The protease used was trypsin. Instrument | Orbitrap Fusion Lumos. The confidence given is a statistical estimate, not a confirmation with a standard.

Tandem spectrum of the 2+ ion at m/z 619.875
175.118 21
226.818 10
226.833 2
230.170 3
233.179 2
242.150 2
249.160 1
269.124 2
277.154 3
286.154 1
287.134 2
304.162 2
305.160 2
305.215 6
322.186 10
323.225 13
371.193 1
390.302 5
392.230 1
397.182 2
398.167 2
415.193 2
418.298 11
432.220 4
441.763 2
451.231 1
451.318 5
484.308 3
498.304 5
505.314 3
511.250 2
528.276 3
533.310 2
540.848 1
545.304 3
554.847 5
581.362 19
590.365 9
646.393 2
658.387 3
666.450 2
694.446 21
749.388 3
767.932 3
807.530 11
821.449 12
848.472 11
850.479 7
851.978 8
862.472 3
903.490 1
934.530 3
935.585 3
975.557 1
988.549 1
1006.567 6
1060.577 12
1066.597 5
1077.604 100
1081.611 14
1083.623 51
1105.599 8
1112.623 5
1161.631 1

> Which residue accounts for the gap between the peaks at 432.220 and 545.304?
Observed 113.084, residue mass 113.084, matched to leucine or isoleucine (L/I).

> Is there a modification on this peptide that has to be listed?
Yes, the peptide carries a TMTpro tag on the N-terminus.

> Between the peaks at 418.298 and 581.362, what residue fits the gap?
Gap 163.064: tyrosine (Y), residue mass 163.063.

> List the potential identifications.
[TMTpro]-LYILQER
Confidence in the match: secure, 99%

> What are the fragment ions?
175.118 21 y_1
226.818 10 unassigned
226.833 2 unassigned
230.170 3 unassigned
233.179 2 unassigned
242.150 2 unassigned
249.160 1 unassigned
269.124 2 unassigned
277.154 3 unassigned
286.154 1 y_2-H2O
287.134 2 y_2-NH3
304.162 2 y_2
305.160 2 unassigned
305.215 6 whole tag
322.186 10 unassigned
323.225 13 unassigned
371.193 1 internal LQE
390.302 5 a_1
392.230 1 unassigned
397.182 2 unassigned
398.167 2 unassigned
415.193 2 y_3-NH3
418.298 11 b_1
432.220 4 y_3
441.763 2 unassigned
451.231 1 unassigned
451.318 5 unassigned
484.308 3 unassigned
498.304 5 unassigned
505.314 3 unassigned
511.250 2 unassigned
528.276 3 y_4-NH3
533.310 2 unassigned
540.848 1 unassigned
545.304 3 y_4
554.847 5 unassigned
581.362 19 b_2
590.365 9 unassigned
646.393 2 unassigned
658.387 3 y_5
666.450 2 a_3
694.446 21 b_3
749.388 3 unassigned
767.932 3 unassigned
807.530 11 b_4
821.449 12 y_6
848.472 11 unassigned
850.479 7 unassigned
851.978 8 unassigned
862.472 3 unassigned
903.490 1 unassigned
934.530 3 unassigned
935.585 3 b_5
975.557 1 unassigned
988.549 1 unassigned
1006.567 6 unassigned
1060.577 12 unassigned
1066.597 5 unassigned
1077.604 100 unassigned
1081.611 14 unassigned
1083.623 51 unassigned
1105.599 8 unassigned
1112.623 5 unassigned
1161.631 1 unassigned

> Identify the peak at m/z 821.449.
The peak at m/z 821.449 comes from y_6, that is, the last 6 residues (YILQER), charge 1+.

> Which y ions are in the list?
y1, y2, y3, y4, y5 and y6.

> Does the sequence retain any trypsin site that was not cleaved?
Count: 0.